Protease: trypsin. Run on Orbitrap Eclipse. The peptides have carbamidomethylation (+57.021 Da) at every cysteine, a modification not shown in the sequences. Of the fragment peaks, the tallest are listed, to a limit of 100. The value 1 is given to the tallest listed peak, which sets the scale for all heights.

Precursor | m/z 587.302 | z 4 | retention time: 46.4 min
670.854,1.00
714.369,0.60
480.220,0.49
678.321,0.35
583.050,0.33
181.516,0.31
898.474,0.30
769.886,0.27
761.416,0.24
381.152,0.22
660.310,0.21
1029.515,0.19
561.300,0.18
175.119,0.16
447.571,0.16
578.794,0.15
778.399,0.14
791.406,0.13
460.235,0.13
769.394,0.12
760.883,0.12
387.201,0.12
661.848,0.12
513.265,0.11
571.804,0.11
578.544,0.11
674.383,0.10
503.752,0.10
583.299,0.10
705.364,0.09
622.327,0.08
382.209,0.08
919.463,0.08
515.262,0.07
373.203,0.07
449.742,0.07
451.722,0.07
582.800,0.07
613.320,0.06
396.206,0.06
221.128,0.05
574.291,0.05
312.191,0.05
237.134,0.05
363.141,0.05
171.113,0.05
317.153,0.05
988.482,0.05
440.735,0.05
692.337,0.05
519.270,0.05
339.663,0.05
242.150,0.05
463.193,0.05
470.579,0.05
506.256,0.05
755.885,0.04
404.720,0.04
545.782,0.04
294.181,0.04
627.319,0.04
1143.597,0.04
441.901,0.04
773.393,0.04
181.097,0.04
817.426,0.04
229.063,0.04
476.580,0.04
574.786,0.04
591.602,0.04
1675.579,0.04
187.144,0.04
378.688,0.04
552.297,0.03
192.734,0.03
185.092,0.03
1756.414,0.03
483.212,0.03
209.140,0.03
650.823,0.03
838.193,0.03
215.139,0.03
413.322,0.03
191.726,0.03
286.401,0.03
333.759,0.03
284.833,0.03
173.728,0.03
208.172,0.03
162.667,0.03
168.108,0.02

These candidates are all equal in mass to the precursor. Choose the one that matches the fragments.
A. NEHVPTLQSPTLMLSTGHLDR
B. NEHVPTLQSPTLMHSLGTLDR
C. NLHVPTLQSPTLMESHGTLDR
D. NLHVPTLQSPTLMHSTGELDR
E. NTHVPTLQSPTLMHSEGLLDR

The peptide is NEHVPTLQSPTLMHSLGTLDR (B). Series b and y, matched ions: 22 for A, 25 for B, 2 for C, 1 for D and 2 for E.

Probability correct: 0.99
Interpreted peaks: 171.11: int. LG, 175.12: y1, 185.09: int. SP, 187.14: int. TL-CO, 209.14: int. HV-CO, 215.14: int. TL, 237.13: int. HV, 242.15: int. LQ, 294.18: int. PTL-H2O, 312.19: int. PTL, 339.66: b6^2, 363.14: b3-H2O, 381.15: b3, 387.20: b7-H2O^2, 396.21: b7^2, 440.74: y8-H2O^2, 447.57: y12^3, 449.74: y8^2, 451.72: b8-NH3^2, 460.24: b8^2, 463.19: b4-NH3, 476.58: y13^3, 480.22: b4, 503.75: b9^2, 506.26: y9-H2O^2, 515.26: y9^2, 519.27: y14^3, 561.30: y5, 571.80: y10^2, 582.80: parent-H2O^4, 583.05: parent-NH3^4, 583.30: parent-NH3^4 iso1, 613.32: y11-H2O^2, 622.33: y11^2, 660.31: b6-H2O, 661.85: y12-H2O^2, 670.85: y12^2, 674.38: y6, 678.32: b6, 705.36: y13-H2O^2, 714.37: y13^2, 761.42: y7, 769.39: y14-H2O^2, 769.89: y14-NH3^2, 773.39: b7-H2O, 778.40: y14^2, 791.41: b7, 898.47: y8, 919.46: b8, 988.48: b9-H2O, 1029.52: y9